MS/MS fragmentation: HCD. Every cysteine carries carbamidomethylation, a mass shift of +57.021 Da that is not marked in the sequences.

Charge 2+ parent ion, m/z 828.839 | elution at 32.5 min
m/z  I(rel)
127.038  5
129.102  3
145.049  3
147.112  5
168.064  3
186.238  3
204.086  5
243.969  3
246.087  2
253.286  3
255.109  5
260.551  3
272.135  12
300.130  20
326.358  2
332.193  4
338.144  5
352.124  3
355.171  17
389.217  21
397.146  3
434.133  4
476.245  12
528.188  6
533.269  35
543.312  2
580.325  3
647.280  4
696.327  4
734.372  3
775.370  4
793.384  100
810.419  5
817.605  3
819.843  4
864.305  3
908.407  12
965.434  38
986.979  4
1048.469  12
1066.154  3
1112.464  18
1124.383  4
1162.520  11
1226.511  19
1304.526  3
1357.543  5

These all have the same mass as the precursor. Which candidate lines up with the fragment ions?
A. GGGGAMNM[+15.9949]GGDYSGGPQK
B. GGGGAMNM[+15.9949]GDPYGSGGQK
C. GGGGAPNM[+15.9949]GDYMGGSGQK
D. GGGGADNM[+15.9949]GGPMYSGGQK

Answer: B
Match counts for b and y ions: 7 for A, 14 for B, 6 for C and 6 for D.

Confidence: 99%
Marked peaks:
129.102,y1-H2O
147.112,y1
272.135,a5
300.130,b5
332.193,y3
389.217,y4
434.133,int(NM[+15.9949]GD)
476.245,y5
528.188,b7-NH3
533.269,y6
696.327,y7
775.370,y8-H2O
793.384,y8
819.843,prec-H2O(2+)
864.305,b10
908.407,y9
965.434,y10
1048.469,y11-CH4SO
1112.464,y11
1162.520,y12-CH4SO
1226.511,y12
1357.543,y13